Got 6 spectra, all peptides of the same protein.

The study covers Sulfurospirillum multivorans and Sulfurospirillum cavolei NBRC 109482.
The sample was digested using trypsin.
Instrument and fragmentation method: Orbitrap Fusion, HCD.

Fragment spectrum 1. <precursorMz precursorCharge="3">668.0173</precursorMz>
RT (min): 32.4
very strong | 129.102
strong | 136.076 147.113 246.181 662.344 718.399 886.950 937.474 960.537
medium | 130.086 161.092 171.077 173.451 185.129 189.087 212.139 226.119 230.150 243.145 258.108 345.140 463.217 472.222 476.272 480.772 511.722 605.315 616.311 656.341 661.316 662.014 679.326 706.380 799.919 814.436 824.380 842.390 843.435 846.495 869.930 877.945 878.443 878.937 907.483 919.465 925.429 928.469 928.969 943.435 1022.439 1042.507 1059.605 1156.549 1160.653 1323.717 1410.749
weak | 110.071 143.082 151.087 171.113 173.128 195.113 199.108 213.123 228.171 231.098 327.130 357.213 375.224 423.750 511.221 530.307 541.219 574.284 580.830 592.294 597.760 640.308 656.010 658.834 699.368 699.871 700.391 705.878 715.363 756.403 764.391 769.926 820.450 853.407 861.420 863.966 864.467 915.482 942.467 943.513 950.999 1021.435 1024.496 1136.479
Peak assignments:
129.102: y1-H2O
130.086: y1-NH3
136.076: immonium Y
147.113: y1
161.092: internal TS-CO
171.077: internal TS-H2O
189.087: internal TS
212.139: b2-H2O
213.123: b2-NH3
228.171: y2-H2O
230.150: b2
231.098: internal ET
243.145: internal NK
246.181: y2
357.213: y3-H2O
375.224: y3
423.750: y7++
463.217: b9-H2O++
472.222: b9++
476.272: y4
480.772: y8++
530.307: y9++
574.284: b6-H2O
580.830: y10++
592.294: b6
605.315: y5
661.316: b7-H2O
662.014: precursor-H2O+++
662.344: precursor-NH3+++
679.326: b7
699.368: b13++
699.871: b13++ isotope
700.391: y6-H2O
705.878: y12++
706.380: y12++ isotope
718.399: y6
756.403: y13++
799.919: y14++
824.380: b8-H2O
842.390: b8
843.435: y15++
846.495: y7
869.930: b16-H2O++
877.945: y16-H2O++
878.443: y16-NH3++
878.937: b16++
886.950: y16++
919.465: b17-H2O++
925.429: b9-H2O
928.469: b17++
928.969: y17-NH3++
937.474: y17++
943.435: b9
943.513: y8-NH3
960.537: y8
1024.496: b10-H2O
1042.507: b10
1059.605: y9
1156.549: b11
1160.653: y10
1323.717: y11
1410.749: y12
Proposed peptide: KTSSSTSYTVNKLETEVK (prob. 0.99)

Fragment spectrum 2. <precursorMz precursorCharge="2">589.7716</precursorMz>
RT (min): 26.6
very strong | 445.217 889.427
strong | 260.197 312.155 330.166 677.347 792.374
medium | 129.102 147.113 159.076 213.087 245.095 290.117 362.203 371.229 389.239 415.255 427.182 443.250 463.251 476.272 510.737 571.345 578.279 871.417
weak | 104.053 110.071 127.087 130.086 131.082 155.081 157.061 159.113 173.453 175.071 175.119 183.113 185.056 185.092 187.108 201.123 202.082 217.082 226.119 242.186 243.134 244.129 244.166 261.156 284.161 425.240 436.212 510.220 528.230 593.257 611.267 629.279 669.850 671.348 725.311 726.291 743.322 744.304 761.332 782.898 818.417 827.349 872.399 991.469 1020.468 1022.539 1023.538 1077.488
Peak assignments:
104.053: immonium M
129.102: y1-H2O
130.086: y1-NH3
131.082: a2
147.113: y1
159.076: b2
185.092: internal PD-CO
213.087: internal PD
217.082: internal DT
244.129: y2-NH3
261.156: y2
290.117: b3
312.155: internal PDV
362.203: y3
427.182: internal PDVD
436.212: y8-H2O++
445.217: y8++
463.251: y4
510.737: y9++
528.230: internal PDVDT
578.279: y5
629.279: internal PDVDTT
677.347: y6
792.374: y7
871.417: y8-H2O
872.399: y8-NH3
889.427: y8
1020.468: y9
1077.488: y10
Proposed peptide: TGMPDVDTTNK (prob. 0.99)

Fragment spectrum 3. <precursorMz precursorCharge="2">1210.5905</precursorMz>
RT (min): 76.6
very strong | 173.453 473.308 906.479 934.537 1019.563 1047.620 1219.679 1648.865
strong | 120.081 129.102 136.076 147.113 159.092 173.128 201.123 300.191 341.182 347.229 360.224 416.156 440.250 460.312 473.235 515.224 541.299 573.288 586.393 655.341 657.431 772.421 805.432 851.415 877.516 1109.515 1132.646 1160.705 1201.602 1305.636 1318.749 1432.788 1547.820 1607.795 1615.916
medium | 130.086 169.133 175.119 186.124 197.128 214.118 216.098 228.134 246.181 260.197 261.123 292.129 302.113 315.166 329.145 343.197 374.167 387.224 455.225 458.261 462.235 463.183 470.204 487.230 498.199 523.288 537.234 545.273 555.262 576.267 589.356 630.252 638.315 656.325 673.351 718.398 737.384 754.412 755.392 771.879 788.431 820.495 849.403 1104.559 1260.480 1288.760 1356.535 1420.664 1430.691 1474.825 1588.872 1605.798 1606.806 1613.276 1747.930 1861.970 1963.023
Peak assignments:
129.102: y1-H2O
130.086: y1-NH3
136.076: immonium Y
147.113: y1
159.092: immonium W
228.134: internal LGG
246.181: y2
292.129: internal GYA
302.113: b2
329.145: internal DNV
343.197: y3-NH3
360.224: y3
416.156: b3
473.308: y4
487.230: a4
498.199: b4-NH3
515.224: b4
586.393: y5
630.252: b5
657.431: y6
820.495: y7
877.516: y8
934.537: y9
1047.620: y10
1160.705: y11
1260.480: b11
1288.760: y12
1356.535: b12-NH3
1474.825: y14
1588.872: y15
Proposed peptide: WDNVDSDNGEQILGGYAILNVK (prob. 0.99)
Looks chimeric with: SLVSATNVTDNVSIITSEELSLK, charge 2, m/z 1210.65; its peaks: b2 201.123, y2 260.197, b3 300.191, y3 347.229, b4 387.224, b5 458.261, y4 460.312, y5 589.356, b7 673.351, y6 718.398, b8 772.421, y7 805.432, y8 906.479, y9 1019.563, y10 1132.646, b12 1201.602, y11 1219.679, y12 1318.749, y13 1432.788, y14 1547.820, y15 1648.865, y16 1747.930, y17 1861.970, y18 1963.023

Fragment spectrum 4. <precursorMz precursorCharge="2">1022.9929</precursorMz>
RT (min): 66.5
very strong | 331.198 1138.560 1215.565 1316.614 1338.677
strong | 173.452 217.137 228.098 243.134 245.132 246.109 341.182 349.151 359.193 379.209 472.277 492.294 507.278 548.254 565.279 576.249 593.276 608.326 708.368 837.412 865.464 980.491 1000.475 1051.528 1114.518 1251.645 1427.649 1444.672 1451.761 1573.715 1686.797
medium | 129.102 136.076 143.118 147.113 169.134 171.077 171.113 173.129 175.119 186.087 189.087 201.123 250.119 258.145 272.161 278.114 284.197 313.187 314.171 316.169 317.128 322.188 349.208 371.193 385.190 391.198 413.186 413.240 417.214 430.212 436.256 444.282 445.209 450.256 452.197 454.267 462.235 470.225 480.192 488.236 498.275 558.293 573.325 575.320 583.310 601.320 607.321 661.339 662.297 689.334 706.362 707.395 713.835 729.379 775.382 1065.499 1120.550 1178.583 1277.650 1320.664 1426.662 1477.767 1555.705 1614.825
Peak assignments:
136.076: immonium Y
143.118: internal GI-CO
171.077: b2-H2O
171.113: internal GI
175.119: y1
189.087: b2
228.098: b3-H2O
243.134: internal LE
246.109: b3
250.119: internal NY-CO
272.161: internal TGI
278.114: internal NY
284.197: internal GIL
322.188: y2
331.198: a4
341.182: b4-H2O
359.193: b4
371.193: internal LEQ
379.209: y3
413.240: internal GILE
444.282: a5
454.267: b5-H2O
472.277: b5
492.294: y4
573.325: a6
583.310: b6-H2O
601.320: b6
607.321: y5
708.368: y6
713.835: y12-H2O++
729.379: b7
837.412: y7
1000.475: y8
1114.518: y9
1215.565: y10
1316.614: y11
1426.662: y12-H2O
1427.649: y12-NH3
1444.672: y12
1555.705: y13-H2O
1573.715: y13
1686.797: y14
Proposed peptide: STGILEQTTNYETDLGFR (prob. 0.99)
Looks chimeric with: LMANYISISADGTVTGTTTK, charge 2, m/z 1022.52; its peaks: y1 147.113, b2 245.132, b3 316.169, y3 349.208, b4 430.212, y4 450.256, y5 507.278, b5 593.276, y6 608.326, b6 706.362, y7 707.395, y9 865.464, y10 980.491, y11 1051.528, y12 1138.560, y13 1251.645, y14 1338.677, y15 1451.761, y16 1614.825

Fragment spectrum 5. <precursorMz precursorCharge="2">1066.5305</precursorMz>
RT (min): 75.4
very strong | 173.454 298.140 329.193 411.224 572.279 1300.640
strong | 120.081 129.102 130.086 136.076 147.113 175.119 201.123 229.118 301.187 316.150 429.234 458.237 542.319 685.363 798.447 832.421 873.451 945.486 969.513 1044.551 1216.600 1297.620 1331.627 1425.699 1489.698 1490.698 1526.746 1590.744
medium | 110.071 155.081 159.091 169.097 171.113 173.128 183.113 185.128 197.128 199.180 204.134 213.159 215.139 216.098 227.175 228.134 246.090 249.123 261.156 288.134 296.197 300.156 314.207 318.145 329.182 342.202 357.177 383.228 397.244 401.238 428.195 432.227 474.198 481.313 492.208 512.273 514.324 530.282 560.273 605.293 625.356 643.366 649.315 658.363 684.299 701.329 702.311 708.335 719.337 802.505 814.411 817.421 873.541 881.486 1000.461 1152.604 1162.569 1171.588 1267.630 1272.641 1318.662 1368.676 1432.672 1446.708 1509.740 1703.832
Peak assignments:
155.081: internal PG
175.119: y1
197.128: internal LT-H2O
199.180: internal LL-CO
201.123: a2
215.139: internal LT
227.175: internal LL
228.134: internal IN
229.118: b2
296.197: internal LSL-H2O
298.140: b3-H2O
314.207: internal LSL
316.150: b3
329.193: y3
357.177: internal INE
401.238: a4
411.224: b4-H2O
429.234: b4
458.237: y4
514.324: a5
542.319: b5
572.279: y5
625.356: b6-H2O
643.366: b6
685.363: y6
798.447: y7
881.486: y8-CH4SO
945.486: y8
1044.551: y9
1152.604: y11-CH4SO
1216.600: y11
1267.630: y12-CH4SO
1331.627: y12
1368.676: y13-CH4SO
1425.699: y14-CH4SO
1432.672: y13
1489.698: y14
1490.698: y14 isotope
1526.746: y15-CH4SO
1590.744: y15
1703.832: y16
Proposed peptide: DLSLLTGTDGDVM(+15.99)LINEPGR (prob. 0.99)

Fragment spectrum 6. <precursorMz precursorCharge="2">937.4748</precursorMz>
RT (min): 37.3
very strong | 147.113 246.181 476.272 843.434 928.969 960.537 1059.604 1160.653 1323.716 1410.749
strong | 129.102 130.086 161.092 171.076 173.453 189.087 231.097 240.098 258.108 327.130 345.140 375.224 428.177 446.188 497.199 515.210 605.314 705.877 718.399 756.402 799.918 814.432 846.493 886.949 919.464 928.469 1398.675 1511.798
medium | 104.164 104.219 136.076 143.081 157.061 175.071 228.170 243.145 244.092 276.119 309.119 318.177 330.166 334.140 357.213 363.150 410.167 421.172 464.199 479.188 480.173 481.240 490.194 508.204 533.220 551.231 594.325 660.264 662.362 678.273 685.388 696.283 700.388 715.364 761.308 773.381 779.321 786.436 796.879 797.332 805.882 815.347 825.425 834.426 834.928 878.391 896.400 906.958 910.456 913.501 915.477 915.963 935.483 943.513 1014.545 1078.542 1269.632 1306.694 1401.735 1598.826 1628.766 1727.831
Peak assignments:
129.102: y1-H2O
130.086: y1-NH3
136.076: immonium Y
147.113: y1
157.061: internal SS-H2O
161.092: a2
171.076: b2-H2O
175.071: internal SS
189.087: b2
228.170: y2-H2O
231.097: internal ET
243.145: internal NK
246.181: y2
258.108: b3-H2O
276.119: b3
330.166: internal TEV
345.140: b4-H2O
357.213: y3-H2O
363.150: b4
375.224: y3
446.188: b5-H2O
464.199: b5
476.272: y4
533.220: b6-H2O
551.231: b6
605.314: y5
662.362: y11++
696.283: b7-H2O
700.388: y6-H2O
705.877: y12++
718.399: y6
756.402: y13++
797.332: b8-H2O
799.918: y14++
805.882: b15-H2O++
815.347: b8
834.426: y15-H2O++
834.928: y15-NH3++
843.434: y15++
846.493: y7
886.949: y16++
896.400: b9-H2O
928.469: precursor-H2O++
928.969: precursor-NH3++
943.513: y8-NH3
960.537: y8
1059.604: y9
1160.653: y10
1269.632: b12
1306.694: y11-NH3
1323.716: y11
1398.675: b13
1410.749: y12
1511.798: y13
1598.826: y14
1628.766: b15
1727.831: b16
Proposed peptide: TSSSTSYTVNKLETEVK (prob. 0.99)

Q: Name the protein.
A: TonB-dependent receptor (SMUL_2852, A0AA86APL6, Sulfurospirillum multivorans).

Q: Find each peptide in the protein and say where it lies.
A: KTSSSTSYTVNKLETEVK (298-315), TSSSTSYTVNKLETEVK (299-315), TGMPDVDTTNK (361-371), STGILEQTTNYETDLGFR (455-472), WDNVDSDNGEQILGGYAILNVK (580-601), DLSLLTGTDGDVMLINEPGR (632-651).

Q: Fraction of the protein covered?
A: They cover 13% of the protein, 89 of its 661 residues.